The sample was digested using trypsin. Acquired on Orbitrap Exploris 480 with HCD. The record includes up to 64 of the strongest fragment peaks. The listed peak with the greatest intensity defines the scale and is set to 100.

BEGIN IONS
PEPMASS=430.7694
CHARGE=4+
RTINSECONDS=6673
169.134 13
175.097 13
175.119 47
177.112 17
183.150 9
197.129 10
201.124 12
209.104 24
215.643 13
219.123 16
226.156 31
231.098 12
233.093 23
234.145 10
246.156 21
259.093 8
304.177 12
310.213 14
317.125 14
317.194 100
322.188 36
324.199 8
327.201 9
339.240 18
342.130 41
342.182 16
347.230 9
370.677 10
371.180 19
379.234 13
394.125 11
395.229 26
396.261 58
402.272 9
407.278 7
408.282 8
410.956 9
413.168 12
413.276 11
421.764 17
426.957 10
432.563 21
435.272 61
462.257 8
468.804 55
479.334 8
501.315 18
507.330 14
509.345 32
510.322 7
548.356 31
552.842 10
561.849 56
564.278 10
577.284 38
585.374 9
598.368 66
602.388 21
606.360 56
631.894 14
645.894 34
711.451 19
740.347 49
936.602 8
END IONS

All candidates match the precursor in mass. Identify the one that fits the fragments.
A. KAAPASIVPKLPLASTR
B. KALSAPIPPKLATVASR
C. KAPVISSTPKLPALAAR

The answer is C. Matched b and y ion counts: 2 for A, 1 for B and 14 for C.

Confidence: near certain, 99%
Assignments: 169.134 int(PV-CO), 175.119 y1, 197.129 int(PV), 201.124 int(IS), 215.643 y4^2+, 226.156 int(PK), 246.156 y2, 310.213 int(PVI), 317.194 y3, 327.201 int(TPK), 339.240 int(PKL), 379.234 b4-NH3, 396.261 b4, 468.804 y9^2+, 501.315 y5, 507.330 int(PKLPA), 509.345 b5, 510.322 y10-H2O^2+, 552.842 b11-H2O^2+, 561.849 b11^2+, 598.368 y6, 606.360 y12^2+, 645.894 b13^2+, 711.451 y7, 936.602 y9